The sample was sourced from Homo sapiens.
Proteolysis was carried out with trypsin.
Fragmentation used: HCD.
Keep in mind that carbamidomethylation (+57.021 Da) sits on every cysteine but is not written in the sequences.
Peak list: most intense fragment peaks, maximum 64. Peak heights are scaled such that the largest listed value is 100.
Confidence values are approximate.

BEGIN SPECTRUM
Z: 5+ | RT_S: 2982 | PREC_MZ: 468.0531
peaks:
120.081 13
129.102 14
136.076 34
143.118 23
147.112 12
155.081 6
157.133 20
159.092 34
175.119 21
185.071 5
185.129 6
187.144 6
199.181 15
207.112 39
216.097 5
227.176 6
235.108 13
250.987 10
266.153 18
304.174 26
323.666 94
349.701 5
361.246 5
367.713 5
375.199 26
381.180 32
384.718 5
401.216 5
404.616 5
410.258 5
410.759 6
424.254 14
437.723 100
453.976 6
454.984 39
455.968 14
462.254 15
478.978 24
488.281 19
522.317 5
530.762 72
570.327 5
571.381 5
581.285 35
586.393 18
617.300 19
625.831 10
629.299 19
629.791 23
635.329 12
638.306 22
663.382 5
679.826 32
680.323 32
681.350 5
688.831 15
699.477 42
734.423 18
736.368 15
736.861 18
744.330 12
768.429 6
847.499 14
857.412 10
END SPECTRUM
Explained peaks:
ion	m/z
y_1	175.119
y_3	375.199
y_4^2	266.153
y_5^2	323.666
y_6^2	381.180
y_7^2	437.723
y_8^2	530.762
y_9^2	581.285
y_10^2	638.306
y_11^2	688.831
b_2^2	129.102
b_6	663.382
b_7	734.423
b_7^2	367.713
b_8	847.499
b_8^2	424.254
y_5-NH3	629.299
y_6-NH3	744.330
y_7-NH3	857.412
y_10-NH3^2	629.791
y_11-H2O^2	679.826
y_11-NH3^2	680.323
y_12-H2O^2	736.368
y_12-NH3^2	736.861
b_10-H2O^2	522.317
int AI-CO	157.133
int AI	185.129
int IL-CO	199.181
int TN	216.097
int IL	227.176
int TWL	401.216
imm. F	120.081
imm. W	159.092
Candidates, best first:
1. KKGFTTAILTNTWLDDRAER | 0.99
Molecular formula: C103H166N30O32; Calculated monoisotopic mass: 2335.2284 Da; Matched intensity: 64%; Neutral mass: 2335.229 Da; Order not fixed by the main ion series: G3-T6, A18-E19